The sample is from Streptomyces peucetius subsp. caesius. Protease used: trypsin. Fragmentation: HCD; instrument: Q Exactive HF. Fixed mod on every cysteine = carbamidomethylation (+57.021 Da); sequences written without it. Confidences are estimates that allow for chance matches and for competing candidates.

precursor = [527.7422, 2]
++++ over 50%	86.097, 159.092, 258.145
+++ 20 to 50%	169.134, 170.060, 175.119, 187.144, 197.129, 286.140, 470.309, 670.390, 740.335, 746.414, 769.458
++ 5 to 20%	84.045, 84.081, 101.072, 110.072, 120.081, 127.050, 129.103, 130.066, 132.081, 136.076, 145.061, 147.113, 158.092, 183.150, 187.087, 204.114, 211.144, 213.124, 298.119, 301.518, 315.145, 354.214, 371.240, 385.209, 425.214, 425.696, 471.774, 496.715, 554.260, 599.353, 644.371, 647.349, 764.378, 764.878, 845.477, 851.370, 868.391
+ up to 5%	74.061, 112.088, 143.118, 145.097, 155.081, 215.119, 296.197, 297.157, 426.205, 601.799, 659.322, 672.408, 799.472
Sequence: WQWESYR
Certainty: almost certain, 99%
Mods: none; Calculated mass: 1053.4668 Da; Observed mass: 1053.470 Da
Peaks accounted for:
84.045,E-18 immonium
101.072,Q immonium
112.088,R-17 immonium
136.076,Y immonium
158.092,y1-17
159.092,W immonium
175.119,y1
298.119,b2-17
315.145,b2
425.214,y3
425.696,y6-18(2+)
554.260,y4
740.335,y5
851.370,y6-17
868.391,y6